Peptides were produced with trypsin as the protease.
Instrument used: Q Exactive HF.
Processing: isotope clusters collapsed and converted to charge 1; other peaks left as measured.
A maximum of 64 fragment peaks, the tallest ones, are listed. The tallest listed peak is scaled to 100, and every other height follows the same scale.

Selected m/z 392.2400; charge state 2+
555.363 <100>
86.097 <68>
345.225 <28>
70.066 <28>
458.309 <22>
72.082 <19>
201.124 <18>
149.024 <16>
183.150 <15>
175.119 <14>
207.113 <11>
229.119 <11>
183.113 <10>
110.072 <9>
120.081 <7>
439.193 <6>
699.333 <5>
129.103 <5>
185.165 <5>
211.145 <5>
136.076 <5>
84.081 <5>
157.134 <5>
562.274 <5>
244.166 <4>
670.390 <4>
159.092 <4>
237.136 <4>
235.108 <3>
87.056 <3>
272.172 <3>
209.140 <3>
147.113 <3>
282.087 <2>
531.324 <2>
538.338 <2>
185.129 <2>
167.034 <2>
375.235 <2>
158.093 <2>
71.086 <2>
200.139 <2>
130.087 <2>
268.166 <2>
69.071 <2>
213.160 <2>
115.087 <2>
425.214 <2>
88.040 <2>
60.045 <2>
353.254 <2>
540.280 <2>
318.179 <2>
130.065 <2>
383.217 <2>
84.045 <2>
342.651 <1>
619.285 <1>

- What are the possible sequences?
  IDPVALR
Conf.: strong

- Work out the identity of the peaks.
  [(175.119, "y1 +R"), (458.309, "y4 +VAL"), (555.363, "y5 +P"), (670.390, "y6 +D"), (229.119, "b2 +ID"), (158.093, "y1-NH3"), (538.338, "y5-NH3"), (201.124, "a2"), (157.134, "AL-CO internal"), (185.129, "AL internal"), (268.166, "PVA internal"), (70.066, "immonium P"), (72.082, "immonium V"), (86.097, "immonium L/I"), (88.040, "immonium D")]